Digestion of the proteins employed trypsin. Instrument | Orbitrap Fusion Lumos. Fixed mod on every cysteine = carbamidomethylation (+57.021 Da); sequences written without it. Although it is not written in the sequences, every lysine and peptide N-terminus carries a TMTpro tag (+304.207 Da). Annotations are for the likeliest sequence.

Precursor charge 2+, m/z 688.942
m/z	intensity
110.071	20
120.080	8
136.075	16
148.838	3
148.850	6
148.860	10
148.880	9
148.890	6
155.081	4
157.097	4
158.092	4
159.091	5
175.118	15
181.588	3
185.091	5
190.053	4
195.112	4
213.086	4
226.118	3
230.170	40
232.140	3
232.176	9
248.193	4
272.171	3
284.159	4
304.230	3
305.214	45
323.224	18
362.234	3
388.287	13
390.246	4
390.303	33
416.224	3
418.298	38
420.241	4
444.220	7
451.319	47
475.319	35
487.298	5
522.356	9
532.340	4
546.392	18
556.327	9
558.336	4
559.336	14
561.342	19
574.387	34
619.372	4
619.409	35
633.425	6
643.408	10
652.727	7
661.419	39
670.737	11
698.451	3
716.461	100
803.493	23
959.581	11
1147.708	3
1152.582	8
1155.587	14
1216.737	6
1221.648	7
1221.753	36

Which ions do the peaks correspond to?
451.319: y1 | 522.356: y2 | 619.409: y3 | 716.461: y4 | 803.493: y5 | 959.581: y7 | 418.298: b1 | 475.319: b2 | 574.387: b3 | 661.419: b4 | 698.451: y4-H2O | 643.408: b4-H2O | 390.303: a1 | 546.392: a3 | 633.425: a4 | 157.097: GV internal | 185.091: SP internal | 195.112: PP internal | 284.159: VSP internal | 305.214: intact tag

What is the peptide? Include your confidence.
1. IGVSPPAK (0.99)

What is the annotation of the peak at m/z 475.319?
What appears at m/z 475.319 is b2, namely the first 2 residues (IG), charge 1+.

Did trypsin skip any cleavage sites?
No, none.

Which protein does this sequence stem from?
Serine protease 23 (Prss23, Q9D6X6), residues 262 to 269.